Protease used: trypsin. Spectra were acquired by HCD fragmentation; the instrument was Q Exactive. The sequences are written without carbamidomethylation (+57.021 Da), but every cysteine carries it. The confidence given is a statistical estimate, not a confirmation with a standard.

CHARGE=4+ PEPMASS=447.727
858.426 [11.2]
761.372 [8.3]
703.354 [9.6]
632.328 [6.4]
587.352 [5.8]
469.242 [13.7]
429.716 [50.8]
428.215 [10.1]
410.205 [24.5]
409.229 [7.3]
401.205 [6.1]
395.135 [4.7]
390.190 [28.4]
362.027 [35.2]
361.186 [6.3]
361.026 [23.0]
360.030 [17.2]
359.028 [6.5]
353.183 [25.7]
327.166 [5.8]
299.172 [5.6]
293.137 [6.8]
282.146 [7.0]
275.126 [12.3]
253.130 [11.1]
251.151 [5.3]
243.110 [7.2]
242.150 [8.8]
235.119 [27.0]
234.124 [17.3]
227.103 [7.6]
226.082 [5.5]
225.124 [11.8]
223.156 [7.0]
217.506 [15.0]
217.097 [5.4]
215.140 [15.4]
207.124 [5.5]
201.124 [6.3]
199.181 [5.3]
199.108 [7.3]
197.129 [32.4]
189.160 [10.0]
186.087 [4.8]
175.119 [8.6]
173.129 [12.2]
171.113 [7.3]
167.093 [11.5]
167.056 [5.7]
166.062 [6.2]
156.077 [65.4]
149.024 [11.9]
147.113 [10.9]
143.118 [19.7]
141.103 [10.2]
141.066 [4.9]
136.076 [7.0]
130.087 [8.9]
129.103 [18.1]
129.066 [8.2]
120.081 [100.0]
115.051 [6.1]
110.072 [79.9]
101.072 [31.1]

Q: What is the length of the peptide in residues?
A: The peptide has 14 residues.

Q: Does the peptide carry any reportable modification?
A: Yes, this peptide carries a diglycine remnant of ubiquitin on K11.

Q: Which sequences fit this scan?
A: ELQGLQNFPEK[GG]PHH (secure, 99%)

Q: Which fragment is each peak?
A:
* 156.077 = y1
* 293.137 = y2
* 390.190 = y3
* 632.328 = y4
* 761.372 = y5
* 858.426 = y6
* 429.716 = y6++
* 428.215 = b4
* 275.126 = y2-H2O
* 225.124 = b2-H2O
* 353.183 = b3-H2O
* 410.205 = b4-H2O
* 215.140 = a2
* 143.118 = internal-GL-CO
* 171.113 = internal-GL
* 186.087 = internal-QG
* 199.108 = internal-PE-CO
* 207.124 = internal-PH-CO
* 227.103 = internal-PE
* 235.119 = internal-PH
* 242.150 = internal-LQ
* 243.110 = internal-QN
* 299.172 = internal-LQG
* 469.242 = internal-PEK[GG]
* 703.354 = internal-PEK[GG]PH
* 101.072 = imm(Q)
* 110.072 = imm(H)
* 120.081 = imm(F)

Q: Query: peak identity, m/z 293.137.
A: Ion: y2. m/z: 293.137. Corresponds to the last 2 residues (HH), charge 1+.

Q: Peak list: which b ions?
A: b4.

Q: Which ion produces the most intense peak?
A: m/z 120.081 is due to imm(F), that is, the immonium ion of phenylalanine.

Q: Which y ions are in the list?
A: y1, y2, y3, y4, y5 and y6.